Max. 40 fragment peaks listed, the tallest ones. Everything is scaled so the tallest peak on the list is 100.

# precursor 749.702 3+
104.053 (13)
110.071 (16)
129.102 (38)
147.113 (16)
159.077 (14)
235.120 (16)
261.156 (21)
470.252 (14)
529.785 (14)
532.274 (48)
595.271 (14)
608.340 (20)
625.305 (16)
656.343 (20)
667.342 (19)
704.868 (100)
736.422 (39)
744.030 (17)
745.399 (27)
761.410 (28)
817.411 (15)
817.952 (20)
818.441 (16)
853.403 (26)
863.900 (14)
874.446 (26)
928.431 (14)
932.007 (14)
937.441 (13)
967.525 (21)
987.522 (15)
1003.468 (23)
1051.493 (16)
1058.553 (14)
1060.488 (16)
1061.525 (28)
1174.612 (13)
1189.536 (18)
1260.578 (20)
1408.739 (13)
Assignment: MMERLGVADGEALEHSFLNK (very high, 99%)
Modifications: none; Formula: C96H155N27O31S2; Cleavages seen: 12 of 19; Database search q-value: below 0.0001; Protein match: Protein translocase subunit SecA (secA, B2UPV6); Position in protein: 751-770; Stretches of unproven order: M1-V7, A8-D9
Matched peaks: y1 +K (147.113); y2 +N (261.156); y5 +SFL (608.340); y6 +H (745.399); y7 +E (874.446); y8 +L (987.522); y9 +A (1058.553); y9++ (529.785); b7 (817.411); b9 +AD (1003.468); b10 +G (1060.488); b11 +E (1189.536); b11++ (595.271); b12 +A (1260.578); b16++ (863.900); b17++ +F (937.441); y1-H2O (129.102); b17-H2O++ (928.431); precursor-NH3+++ (744.030); immonium M (104.053); immonium H (110.071)

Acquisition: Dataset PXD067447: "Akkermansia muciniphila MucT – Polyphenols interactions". The biological material was derived from Akkermansia muciniphila ATCC BAA-835. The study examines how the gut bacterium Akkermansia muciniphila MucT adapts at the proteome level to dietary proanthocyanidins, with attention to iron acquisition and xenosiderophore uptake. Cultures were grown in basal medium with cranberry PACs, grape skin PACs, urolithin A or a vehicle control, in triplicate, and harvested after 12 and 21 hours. Proteolysis was carried out with trypsin. The mass spectrometer used was Orbitrap Exploris 480, with HCD as the fragmentation method.